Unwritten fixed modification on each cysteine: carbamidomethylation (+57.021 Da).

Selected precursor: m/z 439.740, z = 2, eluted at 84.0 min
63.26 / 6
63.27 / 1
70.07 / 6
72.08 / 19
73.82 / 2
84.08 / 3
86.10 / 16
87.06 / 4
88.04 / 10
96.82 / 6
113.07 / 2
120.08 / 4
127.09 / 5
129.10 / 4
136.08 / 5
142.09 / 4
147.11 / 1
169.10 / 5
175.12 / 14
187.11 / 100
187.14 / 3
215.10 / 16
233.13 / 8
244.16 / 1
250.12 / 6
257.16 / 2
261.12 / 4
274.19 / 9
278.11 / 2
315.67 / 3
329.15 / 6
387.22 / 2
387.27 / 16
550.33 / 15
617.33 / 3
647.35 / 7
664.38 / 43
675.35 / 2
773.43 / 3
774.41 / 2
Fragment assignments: 175.12 -> y1+ +R, 274.19 -> y2+ +V, 387.27 -> y3+ +I, 550.33 -> y4+ +Y, 664.38 -> y5+ +N, 215.10 -> b2+ +DV, 329.15 -> b3+ +N, 257.16 -> y2-NH3+, 647.35 -> y5-NH3+, 88.04 -> a1+, 187.11 -> a2+, 250.12 -> int(NY-CO), 278.11 -> int(NY), 72.08 -> imm V, 86.10 -> imm L/I, 87.06 -> imm N, 136.08 -> imm Y
Sequence: DVNYIVR
Conf.: very strong
Could also be: n/a
Chemical formula: C39H63N11O12
Theoretical neutral mass: 877.4658 Da
Explained intensity: 79%
Backbone bonds with an ion: 5 of 6
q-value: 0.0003
Residues the ladder does not order: D1-V2

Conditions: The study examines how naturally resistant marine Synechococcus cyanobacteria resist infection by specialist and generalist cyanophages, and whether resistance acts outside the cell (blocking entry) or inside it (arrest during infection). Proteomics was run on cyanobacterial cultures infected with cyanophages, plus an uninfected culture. Protein cleavage by trypsin. MS/MS on Q Exactive, fragmentation by HCD.